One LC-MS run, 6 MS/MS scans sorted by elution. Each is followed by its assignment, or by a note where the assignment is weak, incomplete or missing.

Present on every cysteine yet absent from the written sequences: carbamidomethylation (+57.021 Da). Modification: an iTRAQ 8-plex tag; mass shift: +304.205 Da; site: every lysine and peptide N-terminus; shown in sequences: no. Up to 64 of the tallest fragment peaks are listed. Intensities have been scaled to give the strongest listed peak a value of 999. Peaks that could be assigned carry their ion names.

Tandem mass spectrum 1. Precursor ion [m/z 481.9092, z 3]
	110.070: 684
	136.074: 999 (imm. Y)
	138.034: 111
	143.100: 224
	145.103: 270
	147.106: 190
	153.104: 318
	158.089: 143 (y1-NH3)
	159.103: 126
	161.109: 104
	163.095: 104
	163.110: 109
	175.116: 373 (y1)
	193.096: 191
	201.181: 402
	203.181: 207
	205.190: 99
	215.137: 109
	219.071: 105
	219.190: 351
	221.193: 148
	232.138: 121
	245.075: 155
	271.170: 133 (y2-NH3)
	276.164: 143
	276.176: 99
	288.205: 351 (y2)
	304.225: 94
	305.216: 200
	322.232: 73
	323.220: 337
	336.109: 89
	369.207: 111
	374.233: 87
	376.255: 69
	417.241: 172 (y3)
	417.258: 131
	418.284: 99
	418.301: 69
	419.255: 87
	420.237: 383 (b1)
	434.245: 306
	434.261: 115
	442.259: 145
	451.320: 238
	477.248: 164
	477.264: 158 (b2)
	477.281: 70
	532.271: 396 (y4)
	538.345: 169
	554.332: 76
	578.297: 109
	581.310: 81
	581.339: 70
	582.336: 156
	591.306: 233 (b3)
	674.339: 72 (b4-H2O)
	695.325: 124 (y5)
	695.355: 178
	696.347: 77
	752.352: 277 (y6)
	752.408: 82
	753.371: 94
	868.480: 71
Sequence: N[Deamidated]GNTGYDEIR (fairly confident)

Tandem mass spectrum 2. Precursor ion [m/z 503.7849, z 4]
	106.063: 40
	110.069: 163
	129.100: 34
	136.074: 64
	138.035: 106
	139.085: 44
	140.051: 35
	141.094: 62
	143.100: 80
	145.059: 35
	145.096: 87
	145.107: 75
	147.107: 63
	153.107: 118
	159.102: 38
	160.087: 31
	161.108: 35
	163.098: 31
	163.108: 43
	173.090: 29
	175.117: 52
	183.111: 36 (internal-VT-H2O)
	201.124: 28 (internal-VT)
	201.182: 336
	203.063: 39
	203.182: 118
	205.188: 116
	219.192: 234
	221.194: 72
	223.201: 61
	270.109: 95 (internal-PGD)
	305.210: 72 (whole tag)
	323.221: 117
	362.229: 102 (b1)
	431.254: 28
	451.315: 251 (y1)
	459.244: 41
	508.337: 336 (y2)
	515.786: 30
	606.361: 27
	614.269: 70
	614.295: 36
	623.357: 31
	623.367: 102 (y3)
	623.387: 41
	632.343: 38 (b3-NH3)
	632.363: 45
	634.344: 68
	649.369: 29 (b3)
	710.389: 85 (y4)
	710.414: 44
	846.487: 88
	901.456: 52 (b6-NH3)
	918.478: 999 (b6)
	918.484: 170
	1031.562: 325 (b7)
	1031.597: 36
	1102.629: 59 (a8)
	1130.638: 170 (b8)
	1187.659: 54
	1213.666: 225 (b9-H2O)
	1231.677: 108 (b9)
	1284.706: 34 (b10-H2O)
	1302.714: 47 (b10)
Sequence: GMRPGDIVTASN[Deamidated]GK (fairly confident)

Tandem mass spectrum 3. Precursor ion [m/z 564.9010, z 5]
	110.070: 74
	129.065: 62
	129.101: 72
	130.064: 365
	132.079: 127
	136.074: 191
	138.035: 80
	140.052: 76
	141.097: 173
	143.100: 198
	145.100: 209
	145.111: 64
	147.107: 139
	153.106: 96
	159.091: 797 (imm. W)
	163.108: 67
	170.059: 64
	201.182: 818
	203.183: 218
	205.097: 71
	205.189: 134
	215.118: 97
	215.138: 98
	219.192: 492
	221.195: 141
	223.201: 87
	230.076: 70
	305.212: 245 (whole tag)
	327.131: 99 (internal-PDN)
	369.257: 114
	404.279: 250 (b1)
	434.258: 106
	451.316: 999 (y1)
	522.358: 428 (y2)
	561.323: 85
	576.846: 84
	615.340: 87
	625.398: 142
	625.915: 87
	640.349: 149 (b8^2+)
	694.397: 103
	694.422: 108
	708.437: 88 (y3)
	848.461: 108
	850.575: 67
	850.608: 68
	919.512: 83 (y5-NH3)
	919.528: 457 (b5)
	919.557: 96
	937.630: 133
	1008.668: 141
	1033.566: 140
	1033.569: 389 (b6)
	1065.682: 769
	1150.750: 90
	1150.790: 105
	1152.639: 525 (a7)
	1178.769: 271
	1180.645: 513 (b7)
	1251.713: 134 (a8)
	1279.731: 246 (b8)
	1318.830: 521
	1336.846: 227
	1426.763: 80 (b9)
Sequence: VFRPDNFVFGQSGAGNNWAK picked at isotope +1 (leaning); VFRPDNFVFGQSGAGN[Deamidated]NWAK (doubtful); VFRPDNFVFGQSGAGNN[Deamidated]WAK (doubtful)

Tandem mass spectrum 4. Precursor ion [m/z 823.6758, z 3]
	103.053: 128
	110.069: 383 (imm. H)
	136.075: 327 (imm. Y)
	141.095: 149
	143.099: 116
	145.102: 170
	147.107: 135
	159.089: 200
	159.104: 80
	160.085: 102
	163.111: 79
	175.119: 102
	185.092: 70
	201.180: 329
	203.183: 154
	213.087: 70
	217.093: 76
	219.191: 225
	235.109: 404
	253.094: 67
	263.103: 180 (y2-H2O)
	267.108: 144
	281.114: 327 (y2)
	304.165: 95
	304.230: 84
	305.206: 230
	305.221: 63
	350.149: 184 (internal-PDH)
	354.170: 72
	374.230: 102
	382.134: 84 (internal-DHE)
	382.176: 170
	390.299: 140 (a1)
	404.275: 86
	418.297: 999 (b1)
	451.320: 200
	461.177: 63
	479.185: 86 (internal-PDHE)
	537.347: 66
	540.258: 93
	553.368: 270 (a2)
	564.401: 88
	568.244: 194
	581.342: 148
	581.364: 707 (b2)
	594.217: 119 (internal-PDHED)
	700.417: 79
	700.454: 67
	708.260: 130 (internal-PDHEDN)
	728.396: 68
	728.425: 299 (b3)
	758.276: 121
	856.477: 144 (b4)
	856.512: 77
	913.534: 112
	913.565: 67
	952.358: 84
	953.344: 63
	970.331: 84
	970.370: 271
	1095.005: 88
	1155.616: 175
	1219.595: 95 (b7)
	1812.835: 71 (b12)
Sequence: LYFQTM[Oxidation]DPDHEDNFDFD (leaning)

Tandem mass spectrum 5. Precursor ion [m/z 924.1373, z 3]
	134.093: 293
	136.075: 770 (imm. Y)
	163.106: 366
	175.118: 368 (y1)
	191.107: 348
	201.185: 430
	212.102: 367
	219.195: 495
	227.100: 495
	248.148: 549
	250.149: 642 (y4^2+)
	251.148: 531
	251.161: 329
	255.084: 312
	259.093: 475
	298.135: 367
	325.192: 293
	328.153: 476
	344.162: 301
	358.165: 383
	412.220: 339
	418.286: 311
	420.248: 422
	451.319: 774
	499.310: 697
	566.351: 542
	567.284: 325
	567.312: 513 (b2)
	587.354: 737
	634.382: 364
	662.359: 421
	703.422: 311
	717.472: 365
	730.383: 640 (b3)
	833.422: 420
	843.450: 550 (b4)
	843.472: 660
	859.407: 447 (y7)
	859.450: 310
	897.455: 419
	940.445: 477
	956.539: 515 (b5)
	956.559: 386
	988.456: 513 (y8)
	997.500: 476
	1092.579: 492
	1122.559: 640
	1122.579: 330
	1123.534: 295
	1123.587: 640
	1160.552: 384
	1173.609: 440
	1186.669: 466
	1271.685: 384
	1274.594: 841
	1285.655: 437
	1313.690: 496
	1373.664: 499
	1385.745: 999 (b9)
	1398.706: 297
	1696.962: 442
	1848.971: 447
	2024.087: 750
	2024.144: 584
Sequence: FDYILTQQ[Deamidated]ALVALEECAPINR picked at isotope +1 (tentative); FDYILTQ[Deamidated]QALVALEECAPINR picked at isotope +1 (doubtful)

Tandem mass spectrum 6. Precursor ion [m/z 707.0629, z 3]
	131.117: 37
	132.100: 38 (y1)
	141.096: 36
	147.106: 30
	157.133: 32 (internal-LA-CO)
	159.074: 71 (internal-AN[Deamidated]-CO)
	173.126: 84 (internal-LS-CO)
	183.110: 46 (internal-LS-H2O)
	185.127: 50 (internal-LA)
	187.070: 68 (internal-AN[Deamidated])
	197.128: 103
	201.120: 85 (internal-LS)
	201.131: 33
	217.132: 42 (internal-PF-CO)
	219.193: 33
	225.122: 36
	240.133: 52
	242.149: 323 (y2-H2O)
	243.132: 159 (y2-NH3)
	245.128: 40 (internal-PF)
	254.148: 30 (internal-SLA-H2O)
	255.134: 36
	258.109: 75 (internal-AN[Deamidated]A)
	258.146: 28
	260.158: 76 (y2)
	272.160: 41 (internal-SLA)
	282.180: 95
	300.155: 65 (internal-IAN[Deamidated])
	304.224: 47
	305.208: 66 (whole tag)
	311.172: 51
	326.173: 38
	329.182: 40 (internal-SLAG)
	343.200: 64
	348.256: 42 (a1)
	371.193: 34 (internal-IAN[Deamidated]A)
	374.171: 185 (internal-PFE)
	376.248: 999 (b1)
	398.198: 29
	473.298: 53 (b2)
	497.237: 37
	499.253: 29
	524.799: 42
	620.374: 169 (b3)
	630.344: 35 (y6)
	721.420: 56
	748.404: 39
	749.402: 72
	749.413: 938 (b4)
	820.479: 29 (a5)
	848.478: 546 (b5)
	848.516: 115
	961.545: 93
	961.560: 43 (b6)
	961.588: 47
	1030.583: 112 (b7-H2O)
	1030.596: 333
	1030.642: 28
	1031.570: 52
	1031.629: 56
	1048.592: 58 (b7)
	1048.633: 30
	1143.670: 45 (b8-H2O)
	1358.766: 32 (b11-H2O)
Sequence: APFEVLSLAGSIAN[Deamidated]ALQI (leaning); APFEVLSLAGSIANALQI picked at isotope +1 (doubtful)

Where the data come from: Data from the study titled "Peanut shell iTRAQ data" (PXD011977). The material is from Arachis hypogaea. Recorded for this sample: run type: fraction series; material: shell; extract: high-pH reversed-phase peptide fraction; itraq channels: mixed treatment conditions. Proteins were subjected to digestion with trypsin. Acquired on TripleTOF 5600.